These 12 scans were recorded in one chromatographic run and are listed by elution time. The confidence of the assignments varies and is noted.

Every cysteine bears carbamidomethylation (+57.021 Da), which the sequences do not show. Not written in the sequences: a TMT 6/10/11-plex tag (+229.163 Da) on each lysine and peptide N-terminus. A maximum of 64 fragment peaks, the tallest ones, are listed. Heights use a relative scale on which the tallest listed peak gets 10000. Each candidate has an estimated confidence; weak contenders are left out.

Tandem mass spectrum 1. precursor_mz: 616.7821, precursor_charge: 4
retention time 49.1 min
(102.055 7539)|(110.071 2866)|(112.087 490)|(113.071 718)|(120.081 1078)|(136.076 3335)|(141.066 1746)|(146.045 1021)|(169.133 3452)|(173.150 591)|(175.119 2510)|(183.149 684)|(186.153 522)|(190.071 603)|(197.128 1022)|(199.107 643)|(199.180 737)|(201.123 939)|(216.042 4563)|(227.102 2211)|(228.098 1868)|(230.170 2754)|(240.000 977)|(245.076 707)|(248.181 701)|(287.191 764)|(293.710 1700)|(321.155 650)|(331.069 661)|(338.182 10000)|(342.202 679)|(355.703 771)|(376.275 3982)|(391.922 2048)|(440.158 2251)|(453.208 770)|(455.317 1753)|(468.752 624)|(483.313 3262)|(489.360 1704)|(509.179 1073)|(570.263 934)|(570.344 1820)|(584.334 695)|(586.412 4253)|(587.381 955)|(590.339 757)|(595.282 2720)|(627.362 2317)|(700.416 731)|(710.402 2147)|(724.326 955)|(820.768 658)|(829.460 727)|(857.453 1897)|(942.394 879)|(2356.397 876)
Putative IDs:
#1 GPVSGTEPEPVY(+79.97)SMEAADYR: 0.95
Error: +5.1 ppm | Protein: Src substrate cortactin (CTTN, Q14247)
Fragment matches: Imm-E 102.055; Imm-R-NH3 112.087; Imm-Y 136.076; y1 175.119; Imm-Y(ph) 216.042; tag ion 230.170; b1 287.191; y2-NH3 321.155; y2 338.182; int PVY(+79.97) 440.158; y3 453.208; a3 455.317; b3 483.313; b4 570.344; y5 595.282; b5 627.362; b6-H2O 710.402; y6 724.326; a7 829.460; b7 857.453; y8 942.394

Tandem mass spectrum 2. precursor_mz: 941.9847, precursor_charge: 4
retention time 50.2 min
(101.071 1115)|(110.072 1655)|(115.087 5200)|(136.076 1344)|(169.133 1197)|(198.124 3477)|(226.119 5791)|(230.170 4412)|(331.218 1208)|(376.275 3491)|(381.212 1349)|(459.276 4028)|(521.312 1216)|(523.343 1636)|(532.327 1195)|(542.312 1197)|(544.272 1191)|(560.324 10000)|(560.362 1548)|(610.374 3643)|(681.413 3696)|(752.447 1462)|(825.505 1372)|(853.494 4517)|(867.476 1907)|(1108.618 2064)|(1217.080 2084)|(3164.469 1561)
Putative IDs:
#1 TQTPPVSPAPQPTEERLPSS(+79.97)PVYEDAASFK: 0.45
#2 TQTPPVSPAPQPTEERLPSSPVY(+79.97)EDAASFK: 0.25
#3 TQTPPVSPAPQPTEERLPS(+79.97)SPVYEDAASFK: 0.10
#4 TQTPPVSPAPQPT(+79.97)EERLPSSPVYEDAASFK: 0.10
Protein: Src substrate cortactin (CTTN, Q14247)
Fragment matches (top candidate): Imm-Q 101.071; Imm-Y 136.076; int PQ-CO 198.124; int PQ 226.119; tag ion 230.170; b1 331.218; y1 376.275; int PPVS 381.212; b2 459.276; y2 523.343; a3 532.327; b3-H2O 542.312; b3 560.324; y3 610.374; y4 681.413; y5 752.447; a6 825.505; b6 853.494; y6 867.476; b9 1108.618

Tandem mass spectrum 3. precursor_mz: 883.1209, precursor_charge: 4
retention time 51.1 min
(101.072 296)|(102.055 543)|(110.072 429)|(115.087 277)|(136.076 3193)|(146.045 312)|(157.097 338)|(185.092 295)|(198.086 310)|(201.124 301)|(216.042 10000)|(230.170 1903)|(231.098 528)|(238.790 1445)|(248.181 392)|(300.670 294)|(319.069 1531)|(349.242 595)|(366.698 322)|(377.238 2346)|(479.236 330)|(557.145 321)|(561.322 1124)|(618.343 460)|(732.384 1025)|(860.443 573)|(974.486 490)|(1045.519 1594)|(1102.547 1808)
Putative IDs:
#1 FPSGNQGGAGPSQGSGGGTGGSVYTEDNDDDLY(+79.97)G: 0.70
#2 FPSGNQGGAGPSQGSGGGTGGSVY(+79.97)TEDNDDDLYG: 0.05
#3 anything else: 0.25
Fragment matches (top candidate): Imm-Q 101.072; Imm-E 102.055; Imm-Y 136.076; int PS-CO 157.097; int PS 185.092; Imm-Y(ph) 216.042; tag ion 230.170; int TE 231.098; y2 319.069; a1 349.242; b1 377.238; b3 561.322; b4 618.343; b5 732.384; b6 860.443; b8 974.486; b9 1045.519; b10 1102.547

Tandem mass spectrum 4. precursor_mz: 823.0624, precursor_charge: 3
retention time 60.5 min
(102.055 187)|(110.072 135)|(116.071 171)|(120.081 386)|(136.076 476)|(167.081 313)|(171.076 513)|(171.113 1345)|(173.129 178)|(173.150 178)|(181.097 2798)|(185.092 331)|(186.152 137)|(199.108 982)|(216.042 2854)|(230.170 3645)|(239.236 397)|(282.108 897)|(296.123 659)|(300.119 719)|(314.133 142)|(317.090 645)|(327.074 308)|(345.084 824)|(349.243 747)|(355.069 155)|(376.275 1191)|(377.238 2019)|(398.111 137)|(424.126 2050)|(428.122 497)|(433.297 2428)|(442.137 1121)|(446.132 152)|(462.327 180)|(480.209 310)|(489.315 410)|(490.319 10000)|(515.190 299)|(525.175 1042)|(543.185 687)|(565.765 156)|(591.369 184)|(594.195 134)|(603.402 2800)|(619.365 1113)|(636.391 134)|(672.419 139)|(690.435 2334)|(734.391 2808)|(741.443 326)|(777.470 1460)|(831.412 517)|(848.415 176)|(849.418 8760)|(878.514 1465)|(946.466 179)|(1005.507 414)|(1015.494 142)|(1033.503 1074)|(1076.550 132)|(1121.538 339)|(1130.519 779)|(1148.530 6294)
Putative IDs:
#1 FLEDDPSDPTY(+79.97)TSSLGGK: 0.90
#2 FLEDDPSDPT(+79.97)YTSSLGGK: 0.05
Error: +1.8 ppm | Protein: Ephrin type-B receptor 3 (EPHB3, P54753)
Fragment matches (top candidate): Imm-E 102.055; Imm-F 120.081; Imm-Y 136.076; int PS-H2O 167.081; int LG 171.113; int PT-H2O 181.097; int PS 185.092; int PT 199.108; Imm-Y(ph) 216.042; tag ion 230.170; int DPS-H2O 282.108; int DPT-H2O 296.123; int DPS 300.119; int DPT 314.133; int TY(+79.97)-CO 317.090; int TY(+79.97)-H2O 327.074; int TY(+79.97) 345.084; a1 349.243; y1 376.275; b1 377.238; int PTY(+79.97)-H2O 424.126; int TY(+79.97)T-H2O 428.122; y2 433.297; int PTY(+79.97) 442.137; int TY(+79.97)T 446.132; a2 462.327; b2 490.319; int PTY(+79.97)T 543.185; a3 591.369; y4 603.402; b3 619.365; y5-H2O 672.419; y5 690.435; b4 734.391; y6 777.470; b5-H2O 831.412; b5 849.418; y7 878.514; b6 946.466; a7 1005.507; b7-H2O 1015.494; b7 1033.503; y8 1121.538; b8-H2O 1130.519; b8 1148.530

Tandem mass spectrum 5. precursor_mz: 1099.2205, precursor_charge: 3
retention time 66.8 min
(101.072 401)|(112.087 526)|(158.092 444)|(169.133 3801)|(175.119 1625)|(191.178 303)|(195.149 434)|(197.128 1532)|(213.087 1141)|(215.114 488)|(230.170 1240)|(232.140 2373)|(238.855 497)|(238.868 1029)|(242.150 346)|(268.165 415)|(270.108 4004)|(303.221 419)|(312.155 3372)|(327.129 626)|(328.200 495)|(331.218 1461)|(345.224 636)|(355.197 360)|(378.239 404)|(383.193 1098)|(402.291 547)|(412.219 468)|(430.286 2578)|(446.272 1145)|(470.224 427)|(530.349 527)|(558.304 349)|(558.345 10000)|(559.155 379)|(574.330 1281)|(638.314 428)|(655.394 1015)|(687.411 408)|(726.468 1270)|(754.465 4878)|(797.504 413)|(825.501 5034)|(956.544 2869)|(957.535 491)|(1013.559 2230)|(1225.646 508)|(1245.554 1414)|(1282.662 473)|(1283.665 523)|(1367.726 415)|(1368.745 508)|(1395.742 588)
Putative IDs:
#1 TVQPVAMGPDGLPVDASSVSNNY(+79.97)IQTLGR: 0.90
#2 TVQPVAMGPDGLPVDASSVS(+79.97)NNYIQTLGR: 0.10
Error: +7.2 ppm | Protein: Catenin delta-1 (CTNND1, O60716)
Fragment matches (top candidate): Imm-Q 101.072; Imm-R-NH3 112.087; y1-NH3 158.092; int PV-CO 169.133; y1 175.119; int PV 197.128; int PD 213.087; y2-NH3 215.114; tag ion 230.170; y2 232.140; int IQ 242.150; int PVA 268.165; int GPD 270.108; a1 303.221; int PVD 312.155; int GPDG 327.129; y3-NH3 328.200; b1 331.218; y3 345.224; int PDGL 383.193; a2 402.291; b2 430.286; y4 446.272; int PVDAS 470.224; a3 530.349; b3 558.345; int SNNY(+79.97) 559.155; y5 574.330; b4 655.394; y6 687.411; a5 726.468; b5 754.465; a6 797.504; b6 825.501; b7 956.544; b8 1013.559; b10 1225.646; y10 1245.554; b11 1282.662; b11 isotope 1283.665; b12 1395.742

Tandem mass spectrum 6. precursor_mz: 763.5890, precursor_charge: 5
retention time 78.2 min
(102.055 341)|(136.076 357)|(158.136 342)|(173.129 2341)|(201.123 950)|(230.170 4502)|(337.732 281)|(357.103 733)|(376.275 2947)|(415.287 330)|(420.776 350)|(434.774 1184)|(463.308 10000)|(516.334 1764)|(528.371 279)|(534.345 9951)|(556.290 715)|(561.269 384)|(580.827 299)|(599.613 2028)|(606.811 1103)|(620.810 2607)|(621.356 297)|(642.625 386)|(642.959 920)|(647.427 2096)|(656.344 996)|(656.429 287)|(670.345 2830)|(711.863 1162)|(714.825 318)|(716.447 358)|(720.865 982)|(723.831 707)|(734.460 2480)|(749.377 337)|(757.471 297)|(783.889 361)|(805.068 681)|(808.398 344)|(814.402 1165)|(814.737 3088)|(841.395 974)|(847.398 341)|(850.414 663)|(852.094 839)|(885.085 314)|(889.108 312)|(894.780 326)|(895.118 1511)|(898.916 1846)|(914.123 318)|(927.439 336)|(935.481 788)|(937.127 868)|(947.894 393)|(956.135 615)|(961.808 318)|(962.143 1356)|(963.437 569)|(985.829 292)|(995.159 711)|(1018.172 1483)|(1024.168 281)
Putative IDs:
#1 SKGHY(+79.97)EVTGS(+79.97)DDETGKLQGSGVSLASK: 0.80
#2 SKGHY(+79.97)EVT(+79.97)GSDDETGKLQGSGVSLASK: 0.20
Protein: Neuroblast differentiation-associated protein AHNAK (AHNAK, Q09666)
Fragment matches (top candidate): Imm-E 102.055; Imm-Y 136.076; int VT-CO 173.129; int VT 201.123; tag ion 230.170; b2++ 337.732; y1 376.275; int KG 415.287; b4++ 434.774; y2 463.308; y3-H2O 516.334; int GKL 528.371; y3 534.345; b5++ 556.290; b6++ 620.810; y4 647.427; int GKLQ 656.429; b7++ 670.345; b8-H2O++ 711.863; y5-H2O 716.447; b8++ 720.865; y5 734.460; b9++ 749.377; b10-H3PO4++ 783.889; b11-H3PO4++ 841.395; b12-H3PO4++ 898.916; b18+++ 927.439; b12++ 947.894; b13-H3PO4++ 963.437

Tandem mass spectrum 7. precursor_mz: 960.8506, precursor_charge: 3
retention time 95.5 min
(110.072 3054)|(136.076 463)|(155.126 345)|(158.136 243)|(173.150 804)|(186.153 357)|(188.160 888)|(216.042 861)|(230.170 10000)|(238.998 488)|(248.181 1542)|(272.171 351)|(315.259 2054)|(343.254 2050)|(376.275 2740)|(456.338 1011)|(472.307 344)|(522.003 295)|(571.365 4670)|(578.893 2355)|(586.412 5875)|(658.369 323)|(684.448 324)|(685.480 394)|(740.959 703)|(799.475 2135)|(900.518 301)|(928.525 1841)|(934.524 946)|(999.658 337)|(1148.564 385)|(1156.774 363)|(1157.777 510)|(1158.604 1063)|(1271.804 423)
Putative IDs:
#1 LLDIDETEY(+79.97)HADGGKVPIK: 0.98
Error: +0.3 ppm | Protein: Receptor tyrosine-protein kinase erbB-2 (ERBB2, P04626)
Fragment matches: Imm-H 110.072; Imm-Y 136.076; Imm-Y(ph) 216.042; tag ion 230.170; a1 315.259; b1 343.254; y1 376.275; b2 456.338; int GGK 472.307; b3 571.365; y7++ 578.893; y3 586.412; b4 684.448; y4 685.480; b5 799.475; a6 900.518; b6 928.525; y7 1156.774; y7 isotope 1157.777; b8 1158.604; y8 1271.804

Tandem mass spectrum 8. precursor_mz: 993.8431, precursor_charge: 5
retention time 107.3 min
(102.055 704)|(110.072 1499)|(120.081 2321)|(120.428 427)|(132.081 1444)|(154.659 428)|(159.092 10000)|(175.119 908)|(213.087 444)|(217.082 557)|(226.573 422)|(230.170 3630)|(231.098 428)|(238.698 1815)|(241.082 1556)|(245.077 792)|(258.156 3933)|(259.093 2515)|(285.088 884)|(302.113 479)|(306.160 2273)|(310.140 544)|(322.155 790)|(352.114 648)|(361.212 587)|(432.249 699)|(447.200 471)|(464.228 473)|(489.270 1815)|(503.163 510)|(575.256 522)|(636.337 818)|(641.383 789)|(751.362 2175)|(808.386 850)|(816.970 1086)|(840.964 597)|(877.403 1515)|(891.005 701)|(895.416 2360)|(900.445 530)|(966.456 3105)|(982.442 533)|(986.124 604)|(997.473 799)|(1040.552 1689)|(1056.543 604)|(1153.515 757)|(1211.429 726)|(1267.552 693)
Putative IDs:
#1 MAGFDGSAWDEEEEEPPDHQYY(+79.97)NDFPGKEPPLGGVVDM(+15.99)R: 0.25
#2 MAGFDGSAWDEEEEEPPDHQY(+79.97)YNDFPGKEPPLGGVVDM(+15.99)R: 0.25
#3 MAGFDGSAWDEEEEEPPDHQY(+79.97)YNDFP(+15.99)GKEPPLGGVVDMR: 0.10
#4 MAGFDGSAW(+15.99)DEEEEEPPDHQY(+79.97)YNDFPGKEPPLGGVVDMR: 0.10
#5 anything else: 0.30
Fragment matches (top candidate): Imm-E 102.055; Imm-H 110.072; Imm-F 120.081; Imm-W 159.092; y1 175.119; int PD 213.087; int DE-CO 217.082; tag ion 230.170; int EE-CO 231.098; int EE-H2O 241.082; int DE 245.077; y2-CH4SO 258.156; int EE 259.093; int WD 302.113; int PPD 310.140; y2 322.155; b1 361.212; b2 432.249; int PPDH 447.200; b3 489.270; int DEEE 503.163; int PPDHQ 575.256; b4 636.337; int PGKE 641.383; b5 751.362; b6 808.386; b7-H2O 877.403; b7 895.416; b8 966.456; y23+++ 986.124; y10 1056.543; b10 1267.552

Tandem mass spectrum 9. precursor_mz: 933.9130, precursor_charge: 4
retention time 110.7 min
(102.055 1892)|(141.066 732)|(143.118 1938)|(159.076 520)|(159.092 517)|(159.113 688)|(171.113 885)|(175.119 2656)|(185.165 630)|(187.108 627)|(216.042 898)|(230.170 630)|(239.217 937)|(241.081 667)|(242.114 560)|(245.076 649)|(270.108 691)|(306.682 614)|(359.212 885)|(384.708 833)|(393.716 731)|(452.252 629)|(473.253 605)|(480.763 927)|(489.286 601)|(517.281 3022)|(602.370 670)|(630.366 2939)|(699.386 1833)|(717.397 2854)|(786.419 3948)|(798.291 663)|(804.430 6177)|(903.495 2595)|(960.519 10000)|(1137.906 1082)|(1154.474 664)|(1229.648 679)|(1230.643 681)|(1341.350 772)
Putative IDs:
#1 EGTLSSVGLSSVLGTEEEDEDEEYEY(+79.97)MNRR: 0.35
#2 EGTLSSVGLSSVLGTEEEDEDEEY(+79.97)EYMNRR: 0.35
#3 EGTLSSVGLS(+79.97)SVLGTEEEDEDEEYEYMNRR: 0.05
#4 EGTLSSVGLSS(+79.97)VLGTEEEDEDEEYEYMNRR: 0.05
#5 anything else: 0.20
Protein: Receptor tyrosine-protein kinase erbB-3 (ERBB3, P21860)
Fragment matches (top candidate): Imm-E 102.055; int GT-H2O 141.066; int GL-CO 143.118; int GT 159.076; int SV-CO 159.113; int GL 171.113; y1 175.119; int SV 187.108; Imm-Y(ph) 216.042; tag ion 230.170; int ED 245.076; b1 359.212; a3 489.286; b3 517.281; a4 602.370; b4 630.366; b5-H2O 699.386; b5 717.397; b6-H2O 786.419; y11-H2O++ 798.291; b6 804.430; b7 903.495; b8 960.519; b11-H2O 1229.648; b11-H2O isotope 1230.643

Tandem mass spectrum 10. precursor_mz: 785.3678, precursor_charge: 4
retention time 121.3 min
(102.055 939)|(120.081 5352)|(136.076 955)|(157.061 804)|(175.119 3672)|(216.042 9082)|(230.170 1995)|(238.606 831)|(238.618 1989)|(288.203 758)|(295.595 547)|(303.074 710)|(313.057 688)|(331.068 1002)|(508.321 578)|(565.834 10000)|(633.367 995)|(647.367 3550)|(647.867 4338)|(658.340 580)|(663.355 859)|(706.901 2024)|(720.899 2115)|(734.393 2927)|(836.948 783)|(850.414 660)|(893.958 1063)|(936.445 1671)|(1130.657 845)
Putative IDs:
#1 WKLEDYFETDSSY(+79.97)SDANNFIR: 0.30
#2 WKLEDYFETDS(+79.97)SYSDANNFIR: 0.20
#3 WKLEDYFET(+79.97)DSSYSDANNFIR: 0.20
#4 WKLEDYFETDSS(+79.97)YSDANNFIR: 0.20
Protein: Tyrosine-protein kinase FRK (FRK, P42685)
Fragment matches (top candidate): Imm-E 102.055; Imm-F 120.081; Imm-Y 136.076; y1 175.119; Imm-Y(ph) 216.042; tag ion 230.170; y2 288.203; int SY(+79.97)-CO 303.074; int SY(+79.97)-H2O 313.057; int SY(+79.97) 331.068; b4++ 508.321; b5++ 565.834; b6++ 647.367; b6++ isotope 647.867; y5 663.355; b7++ 720.899; y6 734.393; y8 936.445; b5 1130.657

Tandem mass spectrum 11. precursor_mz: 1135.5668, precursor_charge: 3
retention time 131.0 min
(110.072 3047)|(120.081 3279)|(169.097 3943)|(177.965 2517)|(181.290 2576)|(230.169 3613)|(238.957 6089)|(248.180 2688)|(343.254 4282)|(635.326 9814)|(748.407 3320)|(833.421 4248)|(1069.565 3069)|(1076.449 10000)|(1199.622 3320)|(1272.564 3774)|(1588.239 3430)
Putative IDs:
#1 IPYDDY(+79.97)PVVFLPAYENPPAWIPPHER: 0.90
Error: +7.8 ppm | Protein: PDZ domain-containing protein 11 (PDZD11, Q5EBL8)
Fragment matches: Imm-H 110.072; Imm-F 120.081; int PA 169.097; tag ion 230.169; b1 343.254; y5 635.326; y6 748.407; b5 833.421; b6 1076.449; y10 1199.622; b8 1272.564

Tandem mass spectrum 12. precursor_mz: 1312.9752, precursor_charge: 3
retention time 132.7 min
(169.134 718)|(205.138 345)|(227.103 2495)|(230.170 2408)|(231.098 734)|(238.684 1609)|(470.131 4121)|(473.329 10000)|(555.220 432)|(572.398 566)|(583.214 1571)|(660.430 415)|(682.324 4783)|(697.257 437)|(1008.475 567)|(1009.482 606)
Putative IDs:
#1 YSSDPTGALTEDSIDDTFLPVPEY(+79.97)INQSVPK: 0.30
#2 YSSDPTGALTEDSIDDTFLPVPEYINQS(+79.97)VPK: 0.20
#3 anything else: 0.50
Fragment matches (top candidate): int PE 227.103; tag ion 230.170; int TE 231.098; int PEY(+79.97) 470.131; y2 473.329; y3 572.398; int PEY(+79.97)I 583.214; b4 682.324; int PEY(+79.97)IN 697.257; b8 1008.475; b8 isotope 1009.482

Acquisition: The sample was sourced from Homo sapiens. The study examines tyrosine kinase signaling networks downstream of HER2 inhibition in HER2-positive breast cancer cells, using a HER2-targeting DARPin, to look for a common adaptive response program. Phosphotyrosine peptides were enriched and quantified label-free by LC-MS. Recorded for this sample: material: epithelial cells; health: HER2-positive breast cancer; extract: phosphotyrosine immunoprecipitation and IMAC phosphopeptide enrichment. Protease used: trypsin. Mass spectrometer: Q Exactive. Fragmentation method: HCD.